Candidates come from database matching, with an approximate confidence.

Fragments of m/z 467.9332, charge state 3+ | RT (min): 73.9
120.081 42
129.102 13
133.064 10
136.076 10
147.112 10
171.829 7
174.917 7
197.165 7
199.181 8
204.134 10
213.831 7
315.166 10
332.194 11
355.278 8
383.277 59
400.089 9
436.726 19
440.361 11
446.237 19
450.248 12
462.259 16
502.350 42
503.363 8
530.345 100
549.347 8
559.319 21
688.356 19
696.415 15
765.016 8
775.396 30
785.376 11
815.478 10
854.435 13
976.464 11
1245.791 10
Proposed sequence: RLLFPSELNQGK (0.99)
Modified residues: none
Theoretical neutral mass: 1400.7776 Da
Mass error: +0.1 ppm
Explained intensity: 75%
Bonds covered: 9 of 11
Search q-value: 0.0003
Order not shown by the fragments: R1-L3
Fragment ions:
147.112: y1
204.134: y2
332.194: y3
446.237: y4
559.319: y5
688.356: y6
775.396: y7
436.726: y8++
383.277: b3
530.345: b4
129.102: y1-H2O
315.166: y3-NH3
854.435: y8-H2O
696.415: b6-H2O
355.278: a3
502.350: a4
462.259: p-NH3+++
120.081: F immonium

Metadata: Sample origin: Arabidopsis thaliana. Conditions of this sample: material: leaf; extract: anti-GFP immunoprecipitate, on-bead tryptic digest. Digestion: trypsin. What were the spectra measured on? LTQ Orbitrap.